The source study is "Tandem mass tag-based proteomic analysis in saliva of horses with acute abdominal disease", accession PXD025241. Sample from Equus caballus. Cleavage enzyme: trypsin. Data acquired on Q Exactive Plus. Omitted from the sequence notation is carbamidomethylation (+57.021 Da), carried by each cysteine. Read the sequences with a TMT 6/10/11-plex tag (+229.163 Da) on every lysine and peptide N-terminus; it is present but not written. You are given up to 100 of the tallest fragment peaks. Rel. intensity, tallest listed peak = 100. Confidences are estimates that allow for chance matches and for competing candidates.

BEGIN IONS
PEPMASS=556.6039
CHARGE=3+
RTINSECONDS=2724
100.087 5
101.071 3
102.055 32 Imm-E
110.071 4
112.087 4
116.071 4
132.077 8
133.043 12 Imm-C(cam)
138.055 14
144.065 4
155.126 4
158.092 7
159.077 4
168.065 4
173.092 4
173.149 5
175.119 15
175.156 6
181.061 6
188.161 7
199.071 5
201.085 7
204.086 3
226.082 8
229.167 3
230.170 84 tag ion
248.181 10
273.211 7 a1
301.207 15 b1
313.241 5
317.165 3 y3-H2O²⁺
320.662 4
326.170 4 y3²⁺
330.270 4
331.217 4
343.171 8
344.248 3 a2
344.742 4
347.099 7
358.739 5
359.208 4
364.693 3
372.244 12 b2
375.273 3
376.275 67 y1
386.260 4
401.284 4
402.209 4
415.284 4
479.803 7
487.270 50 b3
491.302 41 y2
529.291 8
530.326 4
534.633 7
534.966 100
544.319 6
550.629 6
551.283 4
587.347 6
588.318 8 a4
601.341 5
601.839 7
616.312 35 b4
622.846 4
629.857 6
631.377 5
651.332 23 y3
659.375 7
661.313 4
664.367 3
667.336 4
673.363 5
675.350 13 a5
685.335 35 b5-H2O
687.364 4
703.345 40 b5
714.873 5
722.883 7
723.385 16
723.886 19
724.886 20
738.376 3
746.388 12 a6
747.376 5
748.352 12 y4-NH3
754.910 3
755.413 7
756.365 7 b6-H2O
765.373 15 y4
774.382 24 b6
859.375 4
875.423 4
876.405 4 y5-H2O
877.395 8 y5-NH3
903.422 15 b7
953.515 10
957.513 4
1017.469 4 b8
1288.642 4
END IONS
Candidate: AADESAENCDK (confidence 0.99)
Molecular formula: C61[13C]8H112N16[15N]2O27S; Monoisotopic mass: 1666.7874 Da; Error: +1.5 ppm; Cleavages seen: 10 of 10; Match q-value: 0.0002; Protein match: Albumin (ALB, P35747); Protein positions: 78-88; Taxon: Equus caballus; Measured neutral mass: 1666.790 Da; Termini: one end was not made by the enzyme